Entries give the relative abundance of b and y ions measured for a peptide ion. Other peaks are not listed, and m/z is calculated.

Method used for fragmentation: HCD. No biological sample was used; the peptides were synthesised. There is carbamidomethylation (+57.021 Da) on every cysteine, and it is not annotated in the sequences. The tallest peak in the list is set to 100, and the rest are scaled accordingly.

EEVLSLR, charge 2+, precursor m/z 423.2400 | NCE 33
175.119   38 [y1+]
244.663   3 [y4++]
259.092   17 [b2+]
288.203   16 [y2+]
375.235   93 [y3+]
488.319   100 [y4+]
587.388   56 [y5+]
716.430   6 [y6+]

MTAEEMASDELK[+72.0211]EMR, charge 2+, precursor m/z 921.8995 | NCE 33
175.119   20 [y1+]
233.095   18 [b2+]
304.133   9 [b3+]
306.159   21 [y2+]
433.175   13 [b4+]
435.202   16 [y3+]
562.218   12 [b5+]
635.318   15 [y4+]
748.402   19 [y5+]
877.445   34 [y6+]
992.472   32 [y7+]
1079.504   96 [y8+]
1150.541   100 [y9+]
1281.581   79 [y10+]
1410.624   36 [y11+]
1539.667   23 [y12+]
1610.704   17 [y13+]

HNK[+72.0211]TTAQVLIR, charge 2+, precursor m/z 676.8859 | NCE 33
175.119   22 [y1+]
252.109   63 [b2+]
288.203   6 [y2+]
363.182   1 [b6++]
401.287   9 [y3+]
427.212   2 [b7++]
452.225   12 [b3+]
476.746   2 [b8++]
500.355   7 [y4+]
551.335   1 [y9++]
553.273   4 [b4+]
608.356   4 [y10++]
628.414   8 [y5+]
654.321   2 [b5+]
699.451   16 [y6+]
725.358   3 [b6+]
800.499   36 [y7+]
853.416   8 [b7+]
901.547   78 [y8+]
952.485   7 [b8+]
1065.569   5 [b9+]
1101.663   87 [y9+]
1178.653   3 [b10+]
1215.706   100 [y10+]

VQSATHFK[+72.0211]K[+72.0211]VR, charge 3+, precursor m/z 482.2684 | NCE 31
175.119   33 [y1+]
228.134   22 [b2+]
274.187   7 [y2+]
337.713   1 [y4++]
386.203   4 [b4+]
411.248   14 [y5++]
474.303   29 [y3+]
479.777   39 [y6++]
487.251   1 [b5+]
530.301   28 [y7++]
565.819   8 [y8++]
609.336   100 [y9++]
673.365   14 [y10++]
674.420   21 [y4+]
821.488   32 [y5+]
958.547   10 [y6+]
971.495   1 [b8+]
1059.595   3 [y7+]
1130.632   1 [y8+]

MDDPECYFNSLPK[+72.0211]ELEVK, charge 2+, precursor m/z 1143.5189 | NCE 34
147.113   27 [y1+]
246.181   11 [y2+]
362.102   24 [b3+]
375.224   11 [y3+]
488.308   23 [y4+]
588.197   16 [b5+]
617.350   20 [y5+]
914.519   100 [y7+]
1027.603   12 [y8+]
1228.678   23 [y10+]
1375.747   21 [y11+]